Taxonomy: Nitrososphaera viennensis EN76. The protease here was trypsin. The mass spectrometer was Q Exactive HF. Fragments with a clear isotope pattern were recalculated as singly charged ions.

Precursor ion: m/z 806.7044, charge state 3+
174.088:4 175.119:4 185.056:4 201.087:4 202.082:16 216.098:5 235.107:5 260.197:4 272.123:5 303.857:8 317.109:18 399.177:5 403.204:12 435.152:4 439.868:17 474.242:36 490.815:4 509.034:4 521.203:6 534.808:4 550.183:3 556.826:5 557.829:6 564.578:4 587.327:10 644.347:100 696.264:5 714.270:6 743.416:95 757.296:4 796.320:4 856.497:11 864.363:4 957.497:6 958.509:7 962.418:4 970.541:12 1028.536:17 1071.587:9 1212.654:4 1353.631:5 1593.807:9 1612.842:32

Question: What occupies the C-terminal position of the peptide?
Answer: Arginine [R].

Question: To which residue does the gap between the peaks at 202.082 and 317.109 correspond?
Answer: The step is 115.027; aspartate (D) has residue mass 115.027 and matches it.

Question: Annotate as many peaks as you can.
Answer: a2 (174.088); y1 (175.119); b2-17 (185.056); b2 (202.082); internal SQ (216.098); internal SF (235.107); b3 (317.109); y3 (403.204); y4 (474.242); b5-17 (550.183); y5 (587.327); y6 (644.347); b6-18 (696.264); b6 (714.270); y7 (743.416); b7-17 (796.320); y8 (856.497); y9 (970.541); y10 (1071.587)

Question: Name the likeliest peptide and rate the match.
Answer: NSDYSFVDSQGM(ox)TNIVGIANNR (prob. 0.99)

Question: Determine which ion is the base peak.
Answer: Identity of m/z 644.347: y6 - the last 6 residues (GIANNR), charge 1+.